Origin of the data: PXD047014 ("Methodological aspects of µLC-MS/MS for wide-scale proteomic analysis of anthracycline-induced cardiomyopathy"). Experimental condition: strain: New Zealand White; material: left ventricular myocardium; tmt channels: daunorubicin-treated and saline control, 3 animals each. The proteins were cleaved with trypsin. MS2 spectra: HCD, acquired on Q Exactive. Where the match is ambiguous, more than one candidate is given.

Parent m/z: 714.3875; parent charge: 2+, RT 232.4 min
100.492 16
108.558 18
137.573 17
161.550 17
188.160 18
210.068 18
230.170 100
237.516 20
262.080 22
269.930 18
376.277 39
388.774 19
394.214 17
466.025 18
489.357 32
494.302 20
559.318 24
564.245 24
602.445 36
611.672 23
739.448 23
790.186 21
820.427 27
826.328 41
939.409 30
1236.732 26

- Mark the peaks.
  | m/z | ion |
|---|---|
| 376.277 | y1 |
| 489.357 | y2 |
| 602.445 | y3 |
| 564.245 | b3 |
| 826.328 | b5 |
| 939.409 | b6 |
| 230.170 | tag ion |

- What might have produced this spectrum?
  [TMT6plex]-AC[Methylthio]NC[Methylthio]LLLK[TMT6plex]
Estimated probability: 0.95

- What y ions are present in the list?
  y1, y2 and y3.

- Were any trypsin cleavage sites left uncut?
  No, none.

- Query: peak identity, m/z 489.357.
  The peak at m/z 489.357 is assigned to y2, which represents the last 2 residues (LK), charge 1+.